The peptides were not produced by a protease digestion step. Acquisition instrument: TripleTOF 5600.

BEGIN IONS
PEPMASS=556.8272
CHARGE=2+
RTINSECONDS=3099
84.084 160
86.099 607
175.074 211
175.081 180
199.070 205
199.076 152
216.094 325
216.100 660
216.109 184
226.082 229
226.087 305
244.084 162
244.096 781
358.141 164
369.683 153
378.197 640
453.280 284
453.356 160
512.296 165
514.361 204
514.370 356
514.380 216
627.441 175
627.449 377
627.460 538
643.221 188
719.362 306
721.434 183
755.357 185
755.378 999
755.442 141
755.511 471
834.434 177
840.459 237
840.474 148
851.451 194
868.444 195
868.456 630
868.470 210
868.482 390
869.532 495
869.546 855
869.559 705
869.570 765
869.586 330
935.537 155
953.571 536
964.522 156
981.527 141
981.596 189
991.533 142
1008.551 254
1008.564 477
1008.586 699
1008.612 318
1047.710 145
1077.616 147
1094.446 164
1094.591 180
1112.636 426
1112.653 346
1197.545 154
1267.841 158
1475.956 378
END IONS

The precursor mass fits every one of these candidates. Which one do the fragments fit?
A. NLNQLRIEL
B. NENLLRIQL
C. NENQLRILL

The answer is C, NENQLRILL.

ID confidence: very high, 99%
Annotated peaks: 86.099 (imm(L/I)) | 216.100 (a2) | 226.082 (b2-H2O) | 244.096 (b2) | 358.141 (b3) | 369.683 (b6-NH3 2+) | 378.197 (b6 2+) | 512.296 (int. NQLR) | 514.370 (y4) | 627.460 (y5) | 755.378 (b6) | 755.511 (y6) | 840.474 (a7) | 851.451 (b7-NH3) | 868.470 (b7) | 869.559 (y7) | 964.522 (b8-NH3) | 981.596 (y8-NH3) | 1112.653 (p)